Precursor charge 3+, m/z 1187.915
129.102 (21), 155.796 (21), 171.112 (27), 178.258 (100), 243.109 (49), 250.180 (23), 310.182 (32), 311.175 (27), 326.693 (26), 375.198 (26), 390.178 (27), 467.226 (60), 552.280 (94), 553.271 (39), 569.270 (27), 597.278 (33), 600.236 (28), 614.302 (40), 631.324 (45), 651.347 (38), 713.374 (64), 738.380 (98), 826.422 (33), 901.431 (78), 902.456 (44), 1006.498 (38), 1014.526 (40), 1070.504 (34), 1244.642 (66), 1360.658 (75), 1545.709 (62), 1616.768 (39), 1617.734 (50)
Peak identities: {"y2 +YK": 310.182, "y4 +NQ": 552.280, "y5 +V": 651.347, "y6 +S": 738.380, "y7 +Y": 901.431, "y8 +L": 1014.526, "y12": 1545.709, "y13 +A": 1616.768, "b2 +LG": 171.112, "b6": 631.324, "y1-H2O": 129.102, "b5-NH3": 467.226, "b6-NH3": 614.302, "b7-NH3": 713.374, "internal-NQ": 243.109, "internal-NQF": 390.178}
Ranking:
1. LGANQFVIYDDKPLGWQAWDTELYSVNQYK [0.90]
Modified residues: none
Elemental formula: C166H237N39O49
Calculated mass: 3560.7252 Da
Intensity explained: 54%
Bonds covered: 10 of 29
Neutral mass: 3560.723 Da
Order taken from the database: L1-G2, A3-F6, V7-Q17, W19-E22, N27-Q28, Y29-K30

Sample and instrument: Sample details: organism: Saccharomyces cerevisiae. The peptides result from digestion with trypsin. The peptide ions were fragmented by HCD.